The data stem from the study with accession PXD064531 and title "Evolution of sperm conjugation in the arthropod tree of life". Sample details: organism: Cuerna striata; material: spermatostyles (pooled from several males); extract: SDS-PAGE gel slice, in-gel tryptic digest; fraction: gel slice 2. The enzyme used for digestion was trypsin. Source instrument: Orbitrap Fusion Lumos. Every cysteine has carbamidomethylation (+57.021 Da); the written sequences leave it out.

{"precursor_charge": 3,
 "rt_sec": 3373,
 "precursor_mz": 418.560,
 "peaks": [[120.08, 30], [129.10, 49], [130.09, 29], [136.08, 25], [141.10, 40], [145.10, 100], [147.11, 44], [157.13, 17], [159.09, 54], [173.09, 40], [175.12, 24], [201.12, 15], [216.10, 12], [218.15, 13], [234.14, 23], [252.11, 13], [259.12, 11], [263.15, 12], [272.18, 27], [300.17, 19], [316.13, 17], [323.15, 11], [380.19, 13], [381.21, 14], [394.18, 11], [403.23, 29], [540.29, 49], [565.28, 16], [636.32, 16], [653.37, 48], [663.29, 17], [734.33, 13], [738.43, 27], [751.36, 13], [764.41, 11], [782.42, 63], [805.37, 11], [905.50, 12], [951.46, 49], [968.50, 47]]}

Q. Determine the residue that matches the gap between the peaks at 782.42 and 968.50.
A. Gap: 186.08 | Match: tryptophan (W) | Residue mass: 186.08

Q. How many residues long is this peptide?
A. 11 residues.

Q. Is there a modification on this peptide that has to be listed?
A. No modification to report.

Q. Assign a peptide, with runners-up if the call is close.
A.
* TALWEIHNAAK: 99%

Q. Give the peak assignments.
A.
129.10	y1-18
130.09	y1-17
145.10	y3^2
147.11	y1
159.09	Imm-W
173.09	b2
201.12	y2-17
218.15	y2
252.11	int HN
272.18	int LW-28
300.17	int LW
316.13	int WE
323.15	int HNA
380.19	int EIH
394.18	int HNAA
403.23	y4
540.29	y5
653.37	y6
764.41	y7-18
782.42	y7
951.46	y8-17
968.50	y8

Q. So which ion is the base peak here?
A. The signal at m/z 145.10 is annotated y3^2: the last 3 residues (AAK), charge 2+.

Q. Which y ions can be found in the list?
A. y1, y2, y3, y4, y5, y6, y7 and y8.

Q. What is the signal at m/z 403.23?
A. The annotation at m/z 403.23 is y4, which stands for the last 4 residues (NAAK), charge 1+.